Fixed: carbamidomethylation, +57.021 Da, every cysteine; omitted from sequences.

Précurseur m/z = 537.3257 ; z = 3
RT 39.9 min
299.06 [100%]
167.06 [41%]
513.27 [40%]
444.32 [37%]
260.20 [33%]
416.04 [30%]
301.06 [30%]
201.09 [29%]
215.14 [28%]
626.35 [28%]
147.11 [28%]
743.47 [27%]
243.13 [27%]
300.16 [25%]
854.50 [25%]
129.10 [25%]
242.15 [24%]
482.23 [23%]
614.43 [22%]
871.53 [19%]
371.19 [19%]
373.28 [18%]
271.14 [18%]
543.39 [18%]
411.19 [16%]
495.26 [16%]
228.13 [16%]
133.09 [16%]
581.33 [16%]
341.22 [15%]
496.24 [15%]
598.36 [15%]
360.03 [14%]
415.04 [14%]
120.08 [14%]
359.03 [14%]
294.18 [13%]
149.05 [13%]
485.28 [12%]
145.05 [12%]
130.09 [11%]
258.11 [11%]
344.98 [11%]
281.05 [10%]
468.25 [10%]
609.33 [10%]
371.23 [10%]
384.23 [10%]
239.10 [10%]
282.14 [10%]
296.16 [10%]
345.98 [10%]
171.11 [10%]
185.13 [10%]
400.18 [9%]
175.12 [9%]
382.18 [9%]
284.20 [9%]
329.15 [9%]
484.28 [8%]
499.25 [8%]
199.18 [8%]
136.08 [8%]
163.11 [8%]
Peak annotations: 513.27 -> b5; 444.32 -> y4; 260.20 -> y2; 215.14 -> a2; 626.35 -> b6; 147.11 -> y1; 743.47 -> y7; 243.13 -> b2; 300.16 -> b3; 854.50 -> y8-17; 129.10 -> y1-18; 242.15 -> int. AVA; 614.43 -> y6; 871.53 -> y8; 373.28 -> y3; 271.14 -> int. GVN; 543.39 -> y5; 495.26 -> b5-18; 341.22 -> int. NLL; 496.24 -> b5-17; 598.36 -> a6; 485.28 -> a5; 130.09 -> y1-17; 609.33 -> b6-17; 384.23 -> int. GVNL; 282.14 -> b3-18; 400.18 -> int. EGVN; 284.20 -> int. VAI; 329.15 -> int. QEA
Proposed peptide: IEGVNLLQEAVAILK, almost certain
Mods: none; Elemental formula: C73H128N18O22; Calculated monoisotopic mass: 1608.9451 Da; Error: +6.3 ppm; Share of listed intensity explained: 50%; Backbone bonds with an ion: 12 of 14; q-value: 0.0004; Source protein: AsmA domain-containing protein (NITMOv2_0201, A0A0K2G6P0); Protein's organism: Nitrospira moscoviensis; Measured neutral mass: 1608.955 Da; Order not fixed by the main ion series: I1-E2, V4-N5

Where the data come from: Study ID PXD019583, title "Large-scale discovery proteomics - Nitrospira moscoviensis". The sample material stems from Nitrospira moscoviensis. Experimental condition: strain: M-1; genome: NZ_CP011801.1; material: cells; medium: NOB mineral salts medium with nitrite; setting: membrane bioreactor, steady state; extract: membrane protein fraction (DDM solubilised). The proteins had been digested by trypsin. Source instrument: Q Exactive.